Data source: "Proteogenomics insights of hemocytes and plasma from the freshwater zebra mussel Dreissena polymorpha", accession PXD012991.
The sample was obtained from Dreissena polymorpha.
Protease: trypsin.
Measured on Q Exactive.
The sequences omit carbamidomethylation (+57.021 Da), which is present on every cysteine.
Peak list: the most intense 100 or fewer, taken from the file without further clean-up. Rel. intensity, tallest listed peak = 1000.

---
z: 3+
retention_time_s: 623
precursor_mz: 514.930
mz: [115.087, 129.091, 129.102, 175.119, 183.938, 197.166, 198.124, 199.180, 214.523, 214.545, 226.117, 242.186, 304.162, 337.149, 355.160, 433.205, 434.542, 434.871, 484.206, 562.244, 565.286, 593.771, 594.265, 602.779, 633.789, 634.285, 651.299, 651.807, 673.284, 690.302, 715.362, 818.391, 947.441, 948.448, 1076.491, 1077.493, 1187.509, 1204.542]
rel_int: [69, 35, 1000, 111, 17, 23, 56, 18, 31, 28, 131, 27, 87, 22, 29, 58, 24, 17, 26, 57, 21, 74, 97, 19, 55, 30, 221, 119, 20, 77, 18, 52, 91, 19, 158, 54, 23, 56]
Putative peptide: LKPQEEKQEEER, secure
Modifications: none
Chemical formula: C64H107N19O25
Monoisotopic mass: 1541.7686 Da
Share of listed intensity explained: 51%
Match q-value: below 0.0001
Protein: AAA+ ATPase domain-containing protein (DPMN_071400, A0A9D3Z281)
Identified fragments: y1+ (175.119); y2+ (304.162); y3+ (433.205); y4+ (562.244); y5+ (690.302); y6+ (818.391); y7+ (947.441); y8+ (1076.491); y9+ (1204.542); y9++ (602.779); y10++ (651.299); b2+ (242.186); y5-NH3+ (673.284); y5-NH3++ (337.149); y9-NH3+ (1187.509); y9-H2O++ (593.771); y9-NH3++ (594.265); internal PQ-CO (198.124); internal PQ (226.117); internal PQE (355.160); internal PQEE (484.206); y7+ M+1 (948.448); y8+ M+1 (1077.493)